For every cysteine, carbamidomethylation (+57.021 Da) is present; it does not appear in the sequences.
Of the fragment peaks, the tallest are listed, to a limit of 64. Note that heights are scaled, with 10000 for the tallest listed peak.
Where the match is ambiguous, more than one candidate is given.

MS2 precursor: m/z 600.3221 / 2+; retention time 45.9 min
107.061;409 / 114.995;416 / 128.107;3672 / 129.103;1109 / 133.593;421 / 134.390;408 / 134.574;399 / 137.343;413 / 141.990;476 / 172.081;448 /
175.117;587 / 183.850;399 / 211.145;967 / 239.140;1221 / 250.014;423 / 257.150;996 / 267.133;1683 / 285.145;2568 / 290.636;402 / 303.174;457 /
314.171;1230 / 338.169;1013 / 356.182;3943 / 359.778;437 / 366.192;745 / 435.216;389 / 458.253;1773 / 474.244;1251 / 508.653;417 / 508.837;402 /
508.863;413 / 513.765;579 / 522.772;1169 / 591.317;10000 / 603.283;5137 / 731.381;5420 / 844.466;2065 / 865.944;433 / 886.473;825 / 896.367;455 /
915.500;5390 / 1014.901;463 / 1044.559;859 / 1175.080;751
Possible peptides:
  (ac)-LEALKENGGAR (confidence 0.99)
Calculated mass: 1198.6306 Da
Cleavages seen: 8 of 10
Protein: Apolipoprotein A-I (APOA1, P02647)
Position in protein: 202-212
Species: Homo sapiens
Residues the ladder does not order: N7-G8, G9-A10
Peak identities: precursor-18^2+ 591.32 | y7 731.38 | y9 915.50 | y6 603.28 | b3 356.18 | a1 128.11 | b2 285.15 | y8 844.47 | y9^2+ 458.25 | b2-18 267.13 | y5 474.24 | internal EAL 314.17 | y10^2+ 522.77 | b3-18 338.17 | a2 257.15 | y10 1044.56 | y7^2+ 366.19 | y1 175.12 | y10-18^2+ 513.77 | y3 303.17

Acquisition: Sample species: Homo sapiens. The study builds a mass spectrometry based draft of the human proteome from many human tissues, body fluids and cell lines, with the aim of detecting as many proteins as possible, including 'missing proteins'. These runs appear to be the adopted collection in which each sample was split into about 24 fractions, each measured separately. The proteins underwent trypsin digestion. Fragmentation was carried out by HCD.